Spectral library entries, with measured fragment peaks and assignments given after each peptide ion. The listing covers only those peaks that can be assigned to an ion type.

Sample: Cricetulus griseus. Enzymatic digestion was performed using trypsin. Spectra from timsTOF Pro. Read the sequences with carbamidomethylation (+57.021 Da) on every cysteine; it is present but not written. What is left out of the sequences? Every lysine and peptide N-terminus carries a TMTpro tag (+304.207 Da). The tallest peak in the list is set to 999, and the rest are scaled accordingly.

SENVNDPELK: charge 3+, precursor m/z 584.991
  [392.247,181] <b1>
  [451.319,435] <y1>
  [493.293,89] <a2>
  [521.288,357] <b2>
  [564.403,409] <y2>
  [607.334,160] <a3>
  [618.310,88] <b3-17>
  [635.330,999] <b3>
  [675.437,85] <y3-18>
  [693.446,320] <y3>
  [706.406,139] <a4>
  [734.403,198] <b4>
  [790.499,264] <y4>
  [848.442,68] <b5>
  [946.446,69] <b6-17>
  [963.470,113] <b6>
Conf.: 99%

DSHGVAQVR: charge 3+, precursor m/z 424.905
  [110.073,999] <H immonium>
  [157.098,66] <int GV>
  [175.120,42] <y1>
  [195.089,59] <int HG>
  [225.099,20] <int SH>
  [257.162,530] <y2-17>
  [365.194,115] <int HGVA>
  [420.242,130] <b1>
  [473.281,36] <y4>
  [479.278,49] <a2>
  [489.261,21] <b2-18>
  [507.272,75] <b2>
  [572.350,18] <y5>
  [616.341,18] <a3>
  [629.371,72] <y6>
Conf.: 99%

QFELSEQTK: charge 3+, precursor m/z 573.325
  [120.082,777] <F immonium>
  [305.215,143] <cleaved tag>
  [405.280,84] <a1>
  [433.274,623] <b1>
  [451.319,322] <y1>
  [552.368,489] <y2>
  [580.341,598] <b2>
  [680.427,65] <y3>
  [681.392,200] <a3>
  [709.383,999] <b3>
  [794.471,73] <a4>
  [809.465,58] <y4>
  [822.464,85] <b4>
  [891.492,132] <b5-18>
  [896.501,49] <y5>
Conf.: 99%

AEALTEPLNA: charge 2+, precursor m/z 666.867
  [102.055,51] <E immonium>
  [317.182,79] <y3>
  [325.188,63] <int PLN>
  [348.255,57] <a1>
  [376.254,97] <b1>
  [414.238,88] <y4>
  [505.293,287] <b2>
  [548.337,145] <a3>
  [576.329,999] <b3>
  [661.420,122] <a4>
  [689.414,426] <b4>
  [772.454,479] <b5-18>
  [790.461,364] <b5>
  [901.496,292] <b6-18>
  [919.503,646] <b6>
Conf.: 99%